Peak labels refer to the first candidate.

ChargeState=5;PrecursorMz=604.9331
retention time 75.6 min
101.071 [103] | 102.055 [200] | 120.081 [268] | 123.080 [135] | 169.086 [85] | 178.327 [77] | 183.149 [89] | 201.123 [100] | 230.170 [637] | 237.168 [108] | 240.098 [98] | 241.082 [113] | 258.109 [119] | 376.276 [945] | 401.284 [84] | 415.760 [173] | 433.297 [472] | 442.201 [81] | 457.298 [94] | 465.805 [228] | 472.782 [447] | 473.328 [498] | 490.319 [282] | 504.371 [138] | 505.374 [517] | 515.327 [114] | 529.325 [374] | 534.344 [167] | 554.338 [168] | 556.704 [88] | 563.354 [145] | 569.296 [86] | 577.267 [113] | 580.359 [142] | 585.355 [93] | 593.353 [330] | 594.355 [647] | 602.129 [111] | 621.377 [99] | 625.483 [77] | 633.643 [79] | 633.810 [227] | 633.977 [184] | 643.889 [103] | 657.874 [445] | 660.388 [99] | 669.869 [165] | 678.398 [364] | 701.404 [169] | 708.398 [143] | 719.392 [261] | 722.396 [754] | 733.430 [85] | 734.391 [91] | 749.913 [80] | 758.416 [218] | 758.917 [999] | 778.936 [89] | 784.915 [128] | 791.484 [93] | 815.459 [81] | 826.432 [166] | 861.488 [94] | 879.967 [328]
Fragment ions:
Q immonium	101.071
E immonium	102.055
tag ion	230.170
y1	376.276
b3^2	415.760
y2	433.297
b4^2	472.782
b5^2	529.325
y3	534.344
b6^2	593.353
y4	621.377
b7^2	657.874
y5-H2O	660.388
y5	678.398
b8^2	722.396
b9^2	778.936
y6	791.484
b11^2	879.967
Proposed peptides:
  (tmt)-ENK(tmt)NLQEEISDLTEQLGSTGK(tmt)	firm
Modifications: a TMT 6/10/11-plex tag on the N-terminus, a TMT 6/10/11-plex tag on K3 and a TMT 6/10/11-plex tag on K21
Formula: C120[13C]12H221N30[15N]3O46
Calculated mass: 3019.6282 Da
Precursor error: +0.3 ppm
Share of listed intensity explained: 43%
Bonds covered: 14 of 20
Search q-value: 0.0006
Source protein: Myosin-7 (Myh7, Q91Z83)
Protein positions: 1501-1521
Observed mass: 3019.629 Da
Stretches of unproven order: E1-K3, S10-D11, L12-Q15

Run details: This sample is of Mus musculus origin. Experimental condition: strain: C57BL/6J; material: quadriceps muscle; extract: TiO2 phosphopeptide enrichment (acetyl-lysine flow-through); sex: male; mixed groups: young, aged, aged + Corylin, pooled reference. Enzyme: trypsin. The measurements were made on Orbitrap Fusion Lumos.